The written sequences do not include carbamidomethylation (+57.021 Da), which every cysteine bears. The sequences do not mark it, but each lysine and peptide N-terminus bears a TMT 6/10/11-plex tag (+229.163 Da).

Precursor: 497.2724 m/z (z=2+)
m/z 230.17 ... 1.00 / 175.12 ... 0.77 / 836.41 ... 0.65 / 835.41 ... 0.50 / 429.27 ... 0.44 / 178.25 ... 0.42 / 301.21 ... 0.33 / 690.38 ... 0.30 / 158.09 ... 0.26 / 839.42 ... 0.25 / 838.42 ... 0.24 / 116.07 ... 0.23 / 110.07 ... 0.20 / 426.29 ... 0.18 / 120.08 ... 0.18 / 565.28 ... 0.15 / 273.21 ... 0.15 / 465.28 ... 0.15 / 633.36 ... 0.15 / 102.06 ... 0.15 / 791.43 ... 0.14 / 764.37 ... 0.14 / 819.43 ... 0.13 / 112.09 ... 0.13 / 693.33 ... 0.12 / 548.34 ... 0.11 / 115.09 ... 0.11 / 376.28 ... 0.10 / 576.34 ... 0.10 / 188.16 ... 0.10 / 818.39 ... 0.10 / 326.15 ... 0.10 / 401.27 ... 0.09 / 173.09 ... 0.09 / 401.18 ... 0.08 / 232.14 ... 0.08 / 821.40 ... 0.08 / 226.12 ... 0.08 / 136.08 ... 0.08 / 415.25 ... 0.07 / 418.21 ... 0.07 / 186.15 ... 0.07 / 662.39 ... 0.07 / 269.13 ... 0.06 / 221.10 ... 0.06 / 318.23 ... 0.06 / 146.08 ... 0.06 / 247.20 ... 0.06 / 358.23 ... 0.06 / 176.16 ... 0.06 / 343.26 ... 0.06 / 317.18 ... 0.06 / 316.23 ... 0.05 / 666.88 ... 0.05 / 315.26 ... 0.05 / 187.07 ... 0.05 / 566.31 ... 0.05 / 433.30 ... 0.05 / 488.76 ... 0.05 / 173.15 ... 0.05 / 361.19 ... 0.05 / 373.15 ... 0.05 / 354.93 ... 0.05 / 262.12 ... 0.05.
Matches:
- AQFGGQ[+0.9840]R, 0.99
Mods: deamidation on Q6
Theoretical neutral mass: 992.5242 Da
Mass error: +6.0 ppm
Backbone bonds with an ion: 6 of 6
Source protein: DNA-directed RNA polymerase subunit beta (rpoB, B8G1V8)
Location: 970-976
Stretches of unproven order: none
Fragment annotation:
- 175.12: y1
- 361.19: y3
- 418.21: y4
- 565.28: y5
- 693.33: y6
- 301.21: b1
- 429.27: b2
- 576.34: b3
- 633.36: b4
- 690.38: b5
- 819.43: b6
- 158.09: y1-NH3
- 401.18: y4-NH3
- 273.21: a1
- 401.27: a2
- 548.34: a3
- 662.39: a5
- 791.43: a6
- 488.76: p-NH3(2+)
- 262.12: int. FGG
- 112.09: R-NH3 immonium
- 120.08: F immonium
- 230.17: cleaved tag

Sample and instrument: This one is from Desulfitobacterium hafniense DCB-2. Conditions of this sample: strain: DCB-2; material: cells; extract: OFF-Gel peptide fraction; fraction: 07. The digestion used trypsin. For these measurements the instrument was Orbitrap Fusion Lumos and fragmentation was done by HCD.